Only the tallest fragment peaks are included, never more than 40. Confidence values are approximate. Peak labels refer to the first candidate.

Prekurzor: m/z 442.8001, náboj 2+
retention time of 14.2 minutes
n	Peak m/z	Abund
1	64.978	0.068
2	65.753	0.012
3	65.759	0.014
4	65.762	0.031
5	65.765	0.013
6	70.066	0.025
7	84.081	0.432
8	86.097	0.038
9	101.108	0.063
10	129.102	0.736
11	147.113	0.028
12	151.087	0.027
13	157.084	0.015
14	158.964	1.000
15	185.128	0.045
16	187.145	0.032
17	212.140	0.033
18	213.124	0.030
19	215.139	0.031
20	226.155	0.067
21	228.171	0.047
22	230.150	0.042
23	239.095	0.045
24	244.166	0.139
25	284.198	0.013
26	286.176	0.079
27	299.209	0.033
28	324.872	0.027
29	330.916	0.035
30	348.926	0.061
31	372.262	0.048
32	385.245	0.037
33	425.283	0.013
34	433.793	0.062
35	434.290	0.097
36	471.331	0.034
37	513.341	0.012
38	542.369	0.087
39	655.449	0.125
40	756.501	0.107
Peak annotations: y1-H2O at 129.102 | Imm-K-NH3 at 84.081 | y2 at 244.166 | y6 at 655.449 | y7 at 756.501 | p-NH3++ at 434.290 | y5 at 542.369 | int TIA at 286.176 | y2-H2O at 226.155 | a1 at 101.108 | p-H2O++ at 433.793 | y3 at 372.262 | b2 at 230.150 | Imm-L/I at 86.097 | int TIAV at 385.245 | y4 at 471.331 | b2-H2O at 212.140 | int AVK at 299.209 | b2-NH3 at 213.124 | y1 at 147.113 | Imm-P at 70.066 | int IAV at 284.198 | b5 at 513.341
Sequence: KTIAVKPK (0.99)
Monoisotopic mass: 883.5855 Da; Precursor error: +0.2 ppm; Intensity explained: 61%; Backbone bonds with an ion: 7 of 7; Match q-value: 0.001; Measured neutral mass: 883.586 Da; Residues the ladder does not order: none

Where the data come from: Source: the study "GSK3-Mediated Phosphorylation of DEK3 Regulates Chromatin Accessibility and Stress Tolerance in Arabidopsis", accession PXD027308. Species of origin: Arabidopsis thaliana. The sample: material: seedling nuclei; time: 10 days old; genotype: DEK3 T313A-GFP (phospho-null); treatment: GFP immunoprecipitation; extract: anti-GFP pull-down of cross-linked nuclear extract. Digestion: trypsin. Acquired on Q Exactive with HCD.